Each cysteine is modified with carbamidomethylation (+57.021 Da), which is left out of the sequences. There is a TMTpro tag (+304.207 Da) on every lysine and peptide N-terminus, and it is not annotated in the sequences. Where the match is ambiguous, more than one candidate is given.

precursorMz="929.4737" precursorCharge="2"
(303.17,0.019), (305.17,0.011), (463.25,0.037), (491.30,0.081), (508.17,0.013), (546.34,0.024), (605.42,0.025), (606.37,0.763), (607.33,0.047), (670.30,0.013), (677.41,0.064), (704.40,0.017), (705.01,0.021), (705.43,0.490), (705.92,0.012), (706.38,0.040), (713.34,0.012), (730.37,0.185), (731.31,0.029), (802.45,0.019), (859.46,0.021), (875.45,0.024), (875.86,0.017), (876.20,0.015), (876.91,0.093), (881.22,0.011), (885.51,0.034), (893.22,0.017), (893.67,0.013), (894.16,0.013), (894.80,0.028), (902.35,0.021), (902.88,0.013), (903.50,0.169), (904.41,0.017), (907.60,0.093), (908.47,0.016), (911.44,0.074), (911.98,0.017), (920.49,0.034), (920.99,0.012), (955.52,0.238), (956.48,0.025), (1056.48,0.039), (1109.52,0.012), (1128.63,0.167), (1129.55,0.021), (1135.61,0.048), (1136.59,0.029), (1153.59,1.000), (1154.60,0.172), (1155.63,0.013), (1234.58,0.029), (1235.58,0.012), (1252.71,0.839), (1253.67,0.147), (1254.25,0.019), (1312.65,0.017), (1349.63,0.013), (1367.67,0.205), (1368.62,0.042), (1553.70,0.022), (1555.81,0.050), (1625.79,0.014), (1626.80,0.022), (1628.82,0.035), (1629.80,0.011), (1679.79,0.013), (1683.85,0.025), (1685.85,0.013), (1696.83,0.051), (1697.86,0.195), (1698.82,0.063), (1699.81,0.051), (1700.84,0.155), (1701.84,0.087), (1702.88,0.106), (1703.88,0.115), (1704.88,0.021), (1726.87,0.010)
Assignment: WDVPTPQPSGGEAGR, probability 0.99
Chemical formula: C75[13C]7H125N21[15N]2O26
Monoisotopic mass: 1856.9342 Da
Share of listed intensity explained: 75%
Cleavages seen: 10 of 14
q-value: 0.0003
Protein: Polysaccharide chain length determinant N-terminal domain-containing protein (KY5_0164c, A0A291Q0S6)
Residues: 304-318
Taxon: Streptomyces formicae
Precursor neutral mass: 1856.933 Da
Order taken from the database: P6-Q7, P8-S9, G10-E12
Assignments: y3 = 303.17; a1 = 463.25; b1 = 491.30; y6 = 546.34; b2 = 606.37; b2 isotope = 607.33; a3 = 677.41; b3 = 705.43; y8 = 730.37; y8 isotope = 731.31; a5 = 875.45; b5-H2O = 885.51; b5 = 903.50; b5 isotope = 904.41; precursor-H2O(2+) = 920.49; y10 = 955.52; y10 isotope = 956.48; y11 = 1056.48; b7 = 1128.63; b7 isotope = 1129.55; y12-H2O = 1135.61; y12 = 1153.59; y12 isotope = 1154.60; y13-H2O = 1234.58; y13 = 1252.71; y13 isotope = 1253.67; y14 = 1367.67; y14 isotope = 1368.62; b12 = 1555.81; b13 = 1626.80; b14 = 1683.85

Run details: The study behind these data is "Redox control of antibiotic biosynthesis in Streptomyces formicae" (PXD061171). This one is from Streptomyces formicae. Sample details: material: whole-cell biomass; medium: SFM agar; time: 5 days growth. Protease for the digest: trypsin. Peptides were fragmented with CID and the spectra were recorded on Orbitrap Eclipse. Low-resolution MS/MS; allow 0.5 m/z on fragment masses.